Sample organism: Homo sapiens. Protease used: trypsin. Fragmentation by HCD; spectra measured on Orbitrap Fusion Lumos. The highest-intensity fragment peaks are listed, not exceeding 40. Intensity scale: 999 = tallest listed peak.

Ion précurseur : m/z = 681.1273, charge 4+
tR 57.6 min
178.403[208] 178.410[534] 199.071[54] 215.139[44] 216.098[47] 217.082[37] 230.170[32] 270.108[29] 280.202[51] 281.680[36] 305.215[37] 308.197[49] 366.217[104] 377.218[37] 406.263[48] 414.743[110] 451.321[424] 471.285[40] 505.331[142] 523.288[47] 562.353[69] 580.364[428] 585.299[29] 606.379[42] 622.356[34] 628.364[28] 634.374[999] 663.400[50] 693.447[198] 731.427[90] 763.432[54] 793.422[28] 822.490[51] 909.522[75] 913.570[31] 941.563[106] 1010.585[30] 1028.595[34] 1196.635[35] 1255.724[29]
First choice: (+304.21)-TVEPPISQVGNVDTASELEK(+304.21)
Conf.: secure, 99%
Runners-up: nothing close
Mods: a TMTpro tag on the N-terminus and a TMTpro tag on K20
Chemical formula: C106[13C]14H199N25[15N]4O41
Calculated mass: 2720.4729 Da
Mass error: +2.6 ppm
Bond coverage: 13 of 19
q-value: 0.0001
Protein's organism: Homo sapiens
Precursor neutral mass: 2720.480 Da
Residues whose order the peaks leave open: P5-I6, Q8-V9, G10-V12, D13-A15
Fragment assignments: int. DT-H2O (199.071), int. SQ (216.098), int. DT (217.082), y2-H2O^2+ (281.680), tag ion (305.215), int. PPI (308.197), b1 (406.263), y1 (451.321), b2 (505.331), int. PPISQ (523.288), y2-H2O (562.353), y2 (580.364), a3 (606.379), int. PPISQV (622.356), b3 (634.374), y3 (693.447), b4 (731.427), y4 (822.490), y5 (909.522), a6 (913.570), b6 (941.563), b7-H2O (1010.585), b7 (1028.595), y8 (1196.635), b9 (1255.724)